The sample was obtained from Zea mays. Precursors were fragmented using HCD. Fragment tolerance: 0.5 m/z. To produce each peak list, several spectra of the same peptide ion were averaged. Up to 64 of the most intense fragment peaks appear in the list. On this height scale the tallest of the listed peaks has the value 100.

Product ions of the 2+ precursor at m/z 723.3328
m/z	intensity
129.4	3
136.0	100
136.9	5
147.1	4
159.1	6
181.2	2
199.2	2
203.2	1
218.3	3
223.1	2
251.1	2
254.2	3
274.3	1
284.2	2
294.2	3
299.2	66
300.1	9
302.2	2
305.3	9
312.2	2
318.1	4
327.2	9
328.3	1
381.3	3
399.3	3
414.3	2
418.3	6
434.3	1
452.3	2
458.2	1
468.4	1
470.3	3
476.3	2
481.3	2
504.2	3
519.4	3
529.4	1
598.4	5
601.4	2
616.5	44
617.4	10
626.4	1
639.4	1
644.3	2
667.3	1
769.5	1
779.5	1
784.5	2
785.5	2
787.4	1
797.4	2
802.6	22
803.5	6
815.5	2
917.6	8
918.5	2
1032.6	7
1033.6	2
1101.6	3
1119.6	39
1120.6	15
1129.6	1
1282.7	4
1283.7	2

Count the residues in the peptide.
Its length is 12 residues.

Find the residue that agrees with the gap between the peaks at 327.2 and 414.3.
The residue mass of serine (S) is 87.0, which matches the gap of 87.1.

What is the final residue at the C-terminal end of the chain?
K (lysine).

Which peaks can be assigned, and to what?
y1 = 147.1; y2 = 218.3; y3 = 305.3; y4 = 418.3; y5 = 519.4; y6 = 616.5; y7 = 802.6; y8 = 917.6; y9 = 1032.6; y10 = 1119.6; y11 = 1282.7; b2 = 327.2; b3 = 414.3; b5 = 644.3; y6-H2O = 598.4; y7-H2O = 784.5; y10-H2O = 1101.6; a2 = 299.2; W immonium = 159.1; y6 M+1 = 617.4; y7 M+1 = 803.5; y8 M+1 = 918.5; y9 M+1 = 1033.6; y10 M+1 = 1120.6; y11 M+1 = 1283.7

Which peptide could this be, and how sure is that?
YYSDDWPTLSAK (prob. 0.99)

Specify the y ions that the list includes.
y1, y2, y3, y4, y5, y6, y7, y8, y9, y10 and y11.

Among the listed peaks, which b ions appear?
b2, b3 and b5.